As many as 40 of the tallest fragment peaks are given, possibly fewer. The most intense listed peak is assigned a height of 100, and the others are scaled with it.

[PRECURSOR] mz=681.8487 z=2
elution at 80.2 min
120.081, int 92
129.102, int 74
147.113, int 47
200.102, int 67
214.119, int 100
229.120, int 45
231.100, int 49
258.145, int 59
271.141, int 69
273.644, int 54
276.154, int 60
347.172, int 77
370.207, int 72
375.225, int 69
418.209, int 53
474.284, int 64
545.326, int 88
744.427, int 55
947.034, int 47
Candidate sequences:
  GGVEEFAQAVVEK 0.99
Modified residues: none; Chemical formula: C60H95N15O21; Cleavages seen: 6 of 12; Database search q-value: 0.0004; From protein: Methylmalonyl Co-A mutase-associated GTPase MeaB (meaB, A0A558G8S4); Organism: Haloferax volcanii; Precursor neutral mass: 1361.683 Da; Order not fixed by the main ion series: G1-V3, E4-F6, A7-Q8, A9-V10
Fragment assignments: y1 (147.113); y2 (276.154); y3 (375.225); y5 (545.326); y7 (744.427); b3 (214.119); y1-H2O (129.102); y2-H2O (258.145); int AQ (200.102); int VE (229.120); int AQA (271.141); int FAQ (347.172); int AQAV (370.207); int FAQA (418.209); immonium F (120.081)

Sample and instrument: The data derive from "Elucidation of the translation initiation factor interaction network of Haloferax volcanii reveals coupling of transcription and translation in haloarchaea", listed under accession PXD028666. Sample origin: Haloferax volcanii. Recorded for this sample: material: cytoplasmic extract, nickel affinity eluate; extract: His6-tag co-affinity isolation, tryptic digest. Peptides were produced with trypsin as the protease. Spectra were recorded on LTQ Orbitrap Velos using HCD fragmentation.